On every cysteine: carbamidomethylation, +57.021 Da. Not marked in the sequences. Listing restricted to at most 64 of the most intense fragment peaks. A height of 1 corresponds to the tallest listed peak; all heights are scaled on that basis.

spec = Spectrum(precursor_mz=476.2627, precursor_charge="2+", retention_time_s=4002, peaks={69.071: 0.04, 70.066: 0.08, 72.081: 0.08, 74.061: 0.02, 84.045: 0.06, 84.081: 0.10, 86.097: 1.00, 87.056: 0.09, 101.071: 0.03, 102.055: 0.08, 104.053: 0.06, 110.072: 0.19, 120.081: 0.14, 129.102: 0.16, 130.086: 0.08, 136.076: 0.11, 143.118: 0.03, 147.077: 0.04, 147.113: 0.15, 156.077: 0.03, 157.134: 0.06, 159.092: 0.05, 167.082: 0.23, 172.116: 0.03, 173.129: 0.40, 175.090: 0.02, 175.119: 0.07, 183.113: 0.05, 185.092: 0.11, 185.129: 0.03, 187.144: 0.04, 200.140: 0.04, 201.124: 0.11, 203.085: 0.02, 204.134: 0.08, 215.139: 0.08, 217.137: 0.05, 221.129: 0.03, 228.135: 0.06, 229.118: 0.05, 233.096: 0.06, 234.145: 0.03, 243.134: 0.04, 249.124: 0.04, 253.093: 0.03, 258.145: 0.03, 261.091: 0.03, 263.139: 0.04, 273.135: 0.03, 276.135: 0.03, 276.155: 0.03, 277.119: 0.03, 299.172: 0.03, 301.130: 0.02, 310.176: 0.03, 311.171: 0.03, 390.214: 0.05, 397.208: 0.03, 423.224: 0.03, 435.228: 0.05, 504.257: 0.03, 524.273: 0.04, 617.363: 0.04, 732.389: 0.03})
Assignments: 74.061 T immonium | 84.045 E-H2O immonium | 84.081 K-NH3 immonium | 86.097 L/I immonium | 87.056 N immonium | 102.055 E immonium | 120.081 F immonium | 129.102 y1-H2O | 130.086 y1-NH3 | 147.113 y1 | 173.129 a2 | 183.113 b2-H2O | 187.144 int. IT-CO | 200.140 int. LN-CO | 201.124 b2 | 215.139 int. IT | 221.129 int. TF-CO | 228.135 int. LN | 249.124 int. TF | 258.145 y2-H2O | 276.155 y2 | 277.119 int. FE | 310.176 y5-H2O²⁺ | 423.224 y3 | 524.273 y4
Sequence: SLNITFEK (confidence 0.98)
Modified residues: none
Mass error: +3.7 ppm
Intensity explained: 58%
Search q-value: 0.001
Residues the ladder does not order: S1-L2, N3-I4

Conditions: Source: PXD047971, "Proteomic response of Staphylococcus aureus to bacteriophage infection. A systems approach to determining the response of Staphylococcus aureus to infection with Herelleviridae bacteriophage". Sample organism: Staphylococcus aureus. Cells were lysed with lysostaphin and deoxycholate, reduced with TCEP, alkylated with chloroacetamide, precipitated with chloroform-methanol, digested with trypsin and desalted on C18. Analysis was by nanoLC reversed-phase C18 on a Q Exactive HF-X with nano-ESI. Sample conditions: strain: SA191REV (sequence type 239); material: cells; medium: LB. The proteins were cleaved with trypsin.